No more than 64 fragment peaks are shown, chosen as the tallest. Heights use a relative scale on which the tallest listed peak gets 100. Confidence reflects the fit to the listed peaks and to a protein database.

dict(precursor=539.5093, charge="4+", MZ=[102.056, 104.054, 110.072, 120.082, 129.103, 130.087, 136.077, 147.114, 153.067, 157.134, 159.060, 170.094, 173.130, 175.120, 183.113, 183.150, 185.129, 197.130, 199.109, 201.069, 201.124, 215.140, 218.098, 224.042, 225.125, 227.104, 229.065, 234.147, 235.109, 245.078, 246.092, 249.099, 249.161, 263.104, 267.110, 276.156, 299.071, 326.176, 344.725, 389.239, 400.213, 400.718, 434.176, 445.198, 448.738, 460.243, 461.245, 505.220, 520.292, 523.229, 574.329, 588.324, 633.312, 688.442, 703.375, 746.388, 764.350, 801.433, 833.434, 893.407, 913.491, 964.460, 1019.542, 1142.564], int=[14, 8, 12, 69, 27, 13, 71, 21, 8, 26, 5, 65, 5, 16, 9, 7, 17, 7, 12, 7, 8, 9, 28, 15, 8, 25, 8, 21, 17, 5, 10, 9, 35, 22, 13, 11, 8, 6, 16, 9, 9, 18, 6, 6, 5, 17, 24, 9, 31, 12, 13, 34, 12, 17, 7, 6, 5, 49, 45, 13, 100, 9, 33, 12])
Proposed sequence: EHANAFTELNDPIDQRER [probable]
Modifications: none; Formula: C90H139N29O33; Calculated monoisotopic mass: 2154.0090 Da; Error: -0.4 ppm; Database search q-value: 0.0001; Source protein: Lysine--tRNA ligase (lysS, P37477); Residues: 417-434; Precursor neutral mass: 2154.008 Da
What each peak is:
  102.056 a1
  110.072 immonium H
  120.082 immonium F
  175.120 y1
  249.099 b2-H2O
  267.110 b2
  326.176 internal-DPI
  400.213 y6-NH3(2+)
  448.738 y7-NH3(2+)
  505.220 b5-H2O
  523.229 b5
  588.324 y4
  913.491 y7
  1142.564 y9

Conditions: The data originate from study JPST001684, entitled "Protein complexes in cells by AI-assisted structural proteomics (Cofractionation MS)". The sample was prepared from Bacillus subtilis subsp. subtilis str. 168. Proteolysis: trypsin. Spectra were acquired on Q Exactive.